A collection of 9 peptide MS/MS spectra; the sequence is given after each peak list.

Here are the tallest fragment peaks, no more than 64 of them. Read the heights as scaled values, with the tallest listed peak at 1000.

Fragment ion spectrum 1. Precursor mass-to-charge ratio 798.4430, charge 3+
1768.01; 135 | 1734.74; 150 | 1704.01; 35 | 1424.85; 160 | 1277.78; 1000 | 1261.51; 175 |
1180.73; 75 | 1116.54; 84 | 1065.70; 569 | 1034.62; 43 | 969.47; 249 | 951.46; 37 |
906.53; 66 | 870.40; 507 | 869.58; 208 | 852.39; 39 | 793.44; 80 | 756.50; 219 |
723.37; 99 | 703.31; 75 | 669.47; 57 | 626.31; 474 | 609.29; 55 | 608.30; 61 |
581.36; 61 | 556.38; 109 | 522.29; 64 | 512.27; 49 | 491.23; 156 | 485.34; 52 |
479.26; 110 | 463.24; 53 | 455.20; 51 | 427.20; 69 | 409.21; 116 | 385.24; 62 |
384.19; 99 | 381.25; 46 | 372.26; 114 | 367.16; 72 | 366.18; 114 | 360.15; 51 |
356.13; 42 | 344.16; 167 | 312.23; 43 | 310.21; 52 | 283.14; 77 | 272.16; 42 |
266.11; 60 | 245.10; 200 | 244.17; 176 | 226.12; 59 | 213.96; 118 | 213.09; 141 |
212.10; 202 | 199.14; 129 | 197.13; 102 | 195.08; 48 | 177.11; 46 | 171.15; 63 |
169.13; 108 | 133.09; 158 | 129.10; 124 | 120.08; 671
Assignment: NPATLEPM(+15.99)VFPDPVISIAIKPK, 98%
Mods: oxidation on M8; Bond coverage: 17 of 21; Observed mass: 2392.307 Da
Identified fragments: 120.08 -> imm(F); 129.10 -> y1-H2O; 169.13 -> int(PV-CO); 195.08 -> b2-NH3; 197.13 -> int(PV); 212.10 -> b2; 213.09 -> int(PD); 244.17 -> y2; 245.10 -> int(PM(+15.99)); 266.11 -> b3-NH3; 272.16 -> int(SIA); 283.14 -> b3; 310.21 -> int(PVI); 344.16 -> int(PM(+15.99)V); 360.15 -> int(FPD); 366.18 -> b4-H2O; 367.16 -> b4-NH3; 372.26 -> y3; 384.19 -> b4; 385.24 -> int(ISIA); 409.21 -> int(PDPV); 479.26 -> b5-H2O; 485.34 -> y4; 491.23 -> int(PM(+15.99)VF); 512.27 -> int(PATLE); 522.29 -> int(PDPVI); 556.38 -> y5; 581.36 -> int(PVISIA); 608.30 -> b6-H2O; 609.29 -> b6-NH3; 626.31 -> b6; 669.47 -> y6; 703.31 -> int(PM(+15.99)VFPD); 723.37 -> b7; 756.50 -> y7; 852.39 -> b8-H2O; 869.58 -> y8; 870.40 -> b8; 951.46 -> b9-H2O; 969.47 -> b9; 1065.70 -> y10; 1116.54 -> b10; 1180.73 -> y11; 1277.78 -> y12; 1424.85 -> y13; 1704.01 -> y16-CH4SO; 1768.01 -> y16

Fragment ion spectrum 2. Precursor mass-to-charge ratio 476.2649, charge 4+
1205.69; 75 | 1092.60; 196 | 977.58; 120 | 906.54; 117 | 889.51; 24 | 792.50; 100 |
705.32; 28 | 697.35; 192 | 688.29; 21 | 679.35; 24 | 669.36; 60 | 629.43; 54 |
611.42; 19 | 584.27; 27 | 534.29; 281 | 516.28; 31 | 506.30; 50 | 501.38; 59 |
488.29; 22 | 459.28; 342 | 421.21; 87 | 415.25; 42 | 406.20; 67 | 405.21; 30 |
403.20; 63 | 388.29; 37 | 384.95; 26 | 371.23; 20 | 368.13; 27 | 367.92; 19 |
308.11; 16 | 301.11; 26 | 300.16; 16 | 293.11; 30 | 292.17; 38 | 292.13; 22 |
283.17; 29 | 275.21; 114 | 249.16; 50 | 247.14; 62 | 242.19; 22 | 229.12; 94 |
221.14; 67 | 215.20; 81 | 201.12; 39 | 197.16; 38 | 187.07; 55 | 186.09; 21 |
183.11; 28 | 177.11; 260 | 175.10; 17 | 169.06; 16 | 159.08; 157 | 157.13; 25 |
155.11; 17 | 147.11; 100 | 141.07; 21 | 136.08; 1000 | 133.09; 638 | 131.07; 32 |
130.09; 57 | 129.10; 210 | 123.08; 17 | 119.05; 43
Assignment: KYEIYLDANYQLIKK, 99%
Mods: none; Bond coverage: 13 of 14; Observed mass: 1901.030 Da
Identified fragments: 129.10 -> y1-H2O; 130.09 -> y1-NH3; 136.08 -> imm(Y); 147.11 -> y1; 159.08 -> int(DA-CO); 186.09 -> int(AN); 187.07 -> int(DA); 201.12 -> int(LD-CO); 229.12 -> int(LD); 242.19 -> int(IK); 275.21 -> y2; 292.13 -> int(YQ); 292.17 -> b2; 293.11 -> int(YE); 300.16 -> int(LDA); 301.11 -> int(DAN); 388.29 -> y3; 403.20 -> b3-H2O; 405.21 -> int(YQL); 406.20 -> int(YEI); 421.21 -> b3; 501.38 -> y4; 506.30 -> a4; 516.28 -> b4-H2O; 534.29 -> b4; 629.43 -> y5; 669.36 -> a5; 679.35 -> b5-H2O; 697.35 -> b5; 792.50 -> y6; 889.51 -> y7-NH3; 906.54 -> y7; 977.58 -> y8; 1092.60 -> y9; 1205.69 -> y10

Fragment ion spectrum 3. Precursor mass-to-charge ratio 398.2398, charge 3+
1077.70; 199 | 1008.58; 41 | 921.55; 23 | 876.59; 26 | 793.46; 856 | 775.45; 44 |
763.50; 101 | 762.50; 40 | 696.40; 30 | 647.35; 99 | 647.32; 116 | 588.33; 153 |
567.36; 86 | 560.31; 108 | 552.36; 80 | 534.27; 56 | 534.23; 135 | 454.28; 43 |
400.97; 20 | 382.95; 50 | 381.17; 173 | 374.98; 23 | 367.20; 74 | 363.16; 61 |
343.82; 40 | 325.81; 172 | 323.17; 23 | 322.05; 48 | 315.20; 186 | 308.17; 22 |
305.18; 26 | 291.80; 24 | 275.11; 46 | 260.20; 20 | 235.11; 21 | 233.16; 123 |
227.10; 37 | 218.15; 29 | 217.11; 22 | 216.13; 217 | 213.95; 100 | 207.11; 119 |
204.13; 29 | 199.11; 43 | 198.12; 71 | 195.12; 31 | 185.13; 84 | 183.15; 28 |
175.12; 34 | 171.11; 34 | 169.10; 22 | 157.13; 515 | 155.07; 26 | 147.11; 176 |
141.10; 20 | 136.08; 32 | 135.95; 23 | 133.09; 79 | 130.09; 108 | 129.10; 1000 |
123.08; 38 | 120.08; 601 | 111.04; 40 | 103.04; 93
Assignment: ALSKPELGHLK, 99%
Mods: none; Bond coverage: 8 of 10; Observed mass: 1191.698 Da
Identified fragments: 129.10 -> y1-H2O; 130.09 -> y1-NH3; 147.11 -> y1; 157.13 -> a2; 185.13 -> b2; 260.20 -> y2; 308.17 -> int(LGH); 454.28 -> y4; 534.27 -> int(PELGH); 567.36 -> y5; 647.35 -> int(PELGHL); 696.40 -> y6; 775.45 -> y7-H2O; 793.46 -> y7; 921.55 -> y8; 1008.58 -> y9

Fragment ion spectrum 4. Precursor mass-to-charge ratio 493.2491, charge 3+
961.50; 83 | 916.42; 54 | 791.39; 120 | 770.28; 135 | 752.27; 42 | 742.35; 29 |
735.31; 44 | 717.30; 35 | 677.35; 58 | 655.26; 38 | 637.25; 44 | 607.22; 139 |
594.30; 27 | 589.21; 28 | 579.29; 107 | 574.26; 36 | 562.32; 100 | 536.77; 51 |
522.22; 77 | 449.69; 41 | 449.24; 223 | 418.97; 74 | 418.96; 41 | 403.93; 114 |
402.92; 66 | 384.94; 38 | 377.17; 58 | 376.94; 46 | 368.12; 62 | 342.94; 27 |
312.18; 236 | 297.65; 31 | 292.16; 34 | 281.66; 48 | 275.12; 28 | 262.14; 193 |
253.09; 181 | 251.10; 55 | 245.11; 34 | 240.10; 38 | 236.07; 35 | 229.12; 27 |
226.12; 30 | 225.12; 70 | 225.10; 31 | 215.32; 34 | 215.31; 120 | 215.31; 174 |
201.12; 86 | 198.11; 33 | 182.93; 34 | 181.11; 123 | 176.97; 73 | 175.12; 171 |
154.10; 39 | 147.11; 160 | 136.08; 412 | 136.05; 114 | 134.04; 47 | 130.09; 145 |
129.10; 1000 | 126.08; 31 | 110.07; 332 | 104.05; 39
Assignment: KMEQGLNDLHHR, 99%
Mods: none; Bond coverage: 8 of 11; Observed mass: 1476.725 Da
Identified fragments: 104.05 -> imm(M); 110.07 -> imm(H); 175.12 -> y1; 225.12 -> y3²⁺; 281.66 -> y4²⁺; 312.18 -> y2; 449.24 -> y3; 536.77 -> y9-NH3²⁺; 562.32 -> y4; 574.26 -> b5; 677.35 -> y5; 791.39 -> y6; 916.42 -> b8; 961.50 -> y8

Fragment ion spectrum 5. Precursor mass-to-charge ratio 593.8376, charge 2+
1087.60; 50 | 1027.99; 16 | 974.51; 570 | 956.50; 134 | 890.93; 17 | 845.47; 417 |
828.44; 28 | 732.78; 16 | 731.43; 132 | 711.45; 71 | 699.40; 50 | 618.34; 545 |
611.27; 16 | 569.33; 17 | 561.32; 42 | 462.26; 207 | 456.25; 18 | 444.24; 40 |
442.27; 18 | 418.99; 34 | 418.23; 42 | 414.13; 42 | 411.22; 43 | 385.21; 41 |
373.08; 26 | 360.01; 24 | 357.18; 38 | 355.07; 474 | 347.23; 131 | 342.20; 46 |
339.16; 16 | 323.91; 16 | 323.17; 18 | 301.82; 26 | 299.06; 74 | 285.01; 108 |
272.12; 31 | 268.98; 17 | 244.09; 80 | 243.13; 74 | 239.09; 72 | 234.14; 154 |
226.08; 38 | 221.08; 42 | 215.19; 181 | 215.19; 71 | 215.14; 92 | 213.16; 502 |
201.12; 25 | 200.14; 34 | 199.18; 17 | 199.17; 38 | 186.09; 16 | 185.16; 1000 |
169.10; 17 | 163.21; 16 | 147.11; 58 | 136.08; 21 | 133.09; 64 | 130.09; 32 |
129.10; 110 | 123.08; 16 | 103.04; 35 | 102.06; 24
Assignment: VLENLGVDLSK, 99%
Mods: none; Bond coverage: 10 of 10; Observed mass: 1185.661 Da
Identified fragments: 102.06 -> imm(E); 129.10 -> y1-H2O; 130.09 -> y1-NH3; 147.11 -> y1; 185.16 -> a2; 201.12 -> int(LS); 213.16 -> b2; 215.14 -> int(LE-CO); 226.08 -> int(EN-H2O); 234.14 -> y2; 243.13 -> int(LE); 244.09 -> int(EN); 272.12 -> int(GVD); 339.16 -> int(LEN-H2O); 342.20 -> b3; 347.23 -> y3; 357.18 -> int(LEN); 385.21 -> int(LGVD); 444.24 -> y4-H2O; 456.25 -> b4; 462.26 -> y4; 561.32 -> y5; 569.33 -> b5; 618.34 -> y6; 731.43 -> y7; 828.44 -> y8-NH3; 845.47 -> y8; 956.50 -> y9-H2O; 974.51 -> y9; 1087.60 -> y10

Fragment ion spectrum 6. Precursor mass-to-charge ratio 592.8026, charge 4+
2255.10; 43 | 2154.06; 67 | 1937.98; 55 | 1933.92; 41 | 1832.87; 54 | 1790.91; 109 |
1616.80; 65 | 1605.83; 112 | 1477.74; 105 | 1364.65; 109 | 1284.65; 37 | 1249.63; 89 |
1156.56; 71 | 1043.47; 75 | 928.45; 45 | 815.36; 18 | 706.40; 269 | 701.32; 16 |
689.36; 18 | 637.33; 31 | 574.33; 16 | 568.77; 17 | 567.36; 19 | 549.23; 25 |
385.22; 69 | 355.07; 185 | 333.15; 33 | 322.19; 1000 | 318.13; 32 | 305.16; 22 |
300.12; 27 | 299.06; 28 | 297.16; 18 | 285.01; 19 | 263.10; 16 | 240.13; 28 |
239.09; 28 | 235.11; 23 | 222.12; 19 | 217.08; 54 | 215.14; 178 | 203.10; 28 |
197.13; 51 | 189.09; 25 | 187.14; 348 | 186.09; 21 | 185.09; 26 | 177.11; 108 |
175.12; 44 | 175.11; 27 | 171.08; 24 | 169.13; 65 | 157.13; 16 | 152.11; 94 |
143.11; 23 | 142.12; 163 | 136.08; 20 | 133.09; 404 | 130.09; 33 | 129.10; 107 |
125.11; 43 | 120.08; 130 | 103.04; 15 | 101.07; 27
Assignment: LTTDFGQKIDLNNSDIRDFR, 99%
Mods: none; Bond coverage: 12 of 19; Observed mass: 2367.181 Da
Identified fragments: 101.07 -> imm(Q); 120.08 -> imm(F); 175.11 -> int(TT-CO); 175.12 -> y1; 185.09 -> int(TT-H2O); 186.09 -> int(GQ); 187.14 -> a2; 189.09 -> int(TD-CO); 197.13 -> b2-H2O; 203.10 -> int(TT); 215.14 -> b2; 217.08 -> int(TD); 235.11 -> int(DF-CO); 263.10 -> int(DF); 300.12 -> int(TTD-H2O); 305.16 -> y2-NH3; 318.13 -> int(TTD); 322.19 -> y2; 333.15 -> int(FGQ); 385.22 -> int(DIR); 568.77 -> y9²⁺; 706.40 -> y5; 1249.63 -> y10; 1364.65 -> y11; 1477.74 -> y12; 1605.83 -> y13; 1790.91 -> y15; 1937.98 -> y16; 2154.06 -> y18; 2255.10 -> y19

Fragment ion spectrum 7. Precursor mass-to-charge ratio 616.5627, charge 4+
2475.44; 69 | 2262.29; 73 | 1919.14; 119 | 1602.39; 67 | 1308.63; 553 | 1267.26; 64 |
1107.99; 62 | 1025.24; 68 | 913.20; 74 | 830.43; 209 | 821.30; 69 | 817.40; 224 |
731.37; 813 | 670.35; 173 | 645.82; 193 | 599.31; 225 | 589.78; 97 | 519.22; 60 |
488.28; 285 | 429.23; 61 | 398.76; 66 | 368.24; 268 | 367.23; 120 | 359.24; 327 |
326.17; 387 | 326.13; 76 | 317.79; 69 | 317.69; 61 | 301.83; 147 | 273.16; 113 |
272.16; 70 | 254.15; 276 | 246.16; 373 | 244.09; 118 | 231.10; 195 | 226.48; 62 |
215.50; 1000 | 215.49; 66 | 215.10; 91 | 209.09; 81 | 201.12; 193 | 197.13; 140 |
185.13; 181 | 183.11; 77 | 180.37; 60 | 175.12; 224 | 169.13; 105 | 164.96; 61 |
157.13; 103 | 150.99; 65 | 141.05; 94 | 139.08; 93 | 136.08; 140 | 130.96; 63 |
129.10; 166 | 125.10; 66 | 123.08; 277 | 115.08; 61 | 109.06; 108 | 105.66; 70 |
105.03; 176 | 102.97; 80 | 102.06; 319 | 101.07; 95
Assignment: NKGQLEPGM(+15.99)HSIPVEVDQEIAR, 85%
Mods: oxidation on M9; Bond coverage: 8 of 21; Observed mass: 2462.222 Da
Identified fragments: 101.07 -> imm(Q); 102.06 -> imm(E); 175.12 -> y1; 246.16 -> y2; 326.17 -> int(PVE); 359.24 -> y3; 488.28 -> y4; 599.31 -> y5-NH3; 645.82 -> b12-H2O²⁺; 670.35 -> b6; 731.37 -> y6; 817.40 -> b15²⁺; 830.43 -> y7; 1308.63 -> b12

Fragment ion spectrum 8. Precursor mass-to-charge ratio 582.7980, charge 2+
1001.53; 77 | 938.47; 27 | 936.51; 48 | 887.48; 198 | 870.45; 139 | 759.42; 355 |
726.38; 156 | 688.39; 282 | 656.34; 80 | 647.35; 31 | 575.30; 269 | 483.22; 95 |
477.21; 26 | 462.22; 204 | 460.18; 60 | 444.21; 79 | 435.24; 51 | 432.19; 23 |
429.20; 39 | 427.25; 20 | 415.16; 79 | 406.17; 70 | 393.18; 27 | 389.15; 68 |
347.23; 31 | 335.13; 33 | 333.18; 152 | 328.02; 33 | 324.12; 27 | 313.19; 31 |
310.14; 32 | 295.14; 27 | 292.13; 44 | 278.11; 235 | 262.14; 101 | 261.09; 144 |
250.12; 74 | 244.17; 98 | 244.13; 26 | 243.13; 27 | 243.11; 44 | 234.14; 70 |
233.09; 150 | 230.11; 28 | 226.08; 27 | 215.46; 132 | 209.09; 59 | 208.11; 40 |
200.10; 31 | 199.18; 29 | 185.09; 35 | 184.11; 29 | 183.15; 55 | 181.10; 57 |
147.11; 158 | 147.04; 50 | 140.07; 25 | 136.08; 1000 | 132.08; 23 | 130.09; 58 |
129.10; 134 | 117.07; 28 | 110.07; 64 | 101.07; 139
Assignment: YNQALIEADK, 99%
Mods: none; Bond coverage: 9 of 9; Observed mass: 1163.581 Da
Identified fragments: 101.07 -> imm(Q); 129.10 -> y1-H2O; 130.09 -> y1-NH3; 136.08 -> imm(Y); 147.11 -> y1; 200.10 -> int(QA); 243.11 -> int(NQ); 243.13 -> int(IE); 244.13 -> y2-H2O; 250.12 -> a2; 261.09 -> b2-NH3; 262.14 -> y2; 278.11 -> b2; 313.19 -> int(QAL); 333.18 -> y3; 389.15 -> b3-NH3; 406.17 -> b3; 427.25 -> int(ALIE); 429.20 -> int(IEAD); 435.24 -> y8-H2O²⁺; 444.21 -> y4-H2O; 460.18 -> b4-NH3; 462.22 -> y4; 477.21 -> b4; 575.30 -> y5; 688.39 -> y6; 759.42 -> y7; 870.45 -> y8-NH3; 887.48 -> y8; 1001.53 -> y9

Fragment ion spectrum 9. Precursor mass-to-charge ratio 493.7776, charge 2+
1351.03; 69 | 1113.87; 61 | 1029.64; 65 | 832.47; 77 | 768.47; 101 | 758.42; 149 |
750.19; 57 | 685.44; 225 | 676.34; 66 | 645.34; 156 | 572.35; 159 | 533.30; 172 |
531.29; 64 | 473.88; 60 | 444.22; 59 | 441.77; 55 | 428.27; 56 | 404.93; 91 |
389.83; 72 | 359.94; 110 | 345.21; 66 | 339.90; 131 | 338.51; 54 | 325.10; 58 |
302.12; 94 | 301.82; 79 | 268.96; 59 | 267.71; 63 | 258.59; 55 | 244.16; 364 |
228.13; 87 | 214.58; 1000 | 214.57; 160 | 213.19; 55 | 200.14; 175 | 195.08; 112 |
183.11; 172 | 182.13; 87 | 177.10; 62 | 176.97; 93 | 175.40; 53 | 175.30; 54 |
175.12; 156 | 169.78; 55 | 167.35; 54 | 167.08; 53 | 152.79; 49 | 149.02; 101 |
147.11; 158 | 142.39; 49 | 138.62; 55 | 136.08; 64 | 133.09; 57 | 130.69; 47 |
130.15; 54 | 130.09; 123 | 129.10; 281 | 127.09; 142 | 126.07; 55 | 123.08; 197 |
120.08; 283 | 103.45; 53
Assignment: QVLNWTPK with an M+1 precursor, 90%
Mods: none; Bond coverage: 6 of 7; Observed mass: 985.541 Da (M+1 peak)
Identified fragments: 129.10 -> y1-H2O; 130.09 -> y1-NH3; 147.11 -> y1; 200.14 -> a2; 228.13 -> b2; 244.16 -> y2; 345.21 -> y3; 531.29 -> y4; 645.34 -> y5; 758.42 -> y6

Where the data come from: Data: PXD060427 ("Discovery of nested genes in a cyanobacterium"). The sample material stems from Synechocystis sp. PCC 6803. The study combined ribosome profiling and deep proteomics to identify nested genes in the cyanobacterium Synechocystis sp. PCC 6803. FLAG-tagged proteins, including nested-gene products and their host-gene products, with sfGFP-FLAG as control, were expressed from a rhamnose-inducible plasmid and subjected to anti-FLAG co-immunoprecipitation in triplicate. Proteins were proteolysed with trypsin. What were the spectra measured on? Q Exactive HF. Peaks come from MaxQuant's processed lists, in which most multiply charged fragments are given as 1+.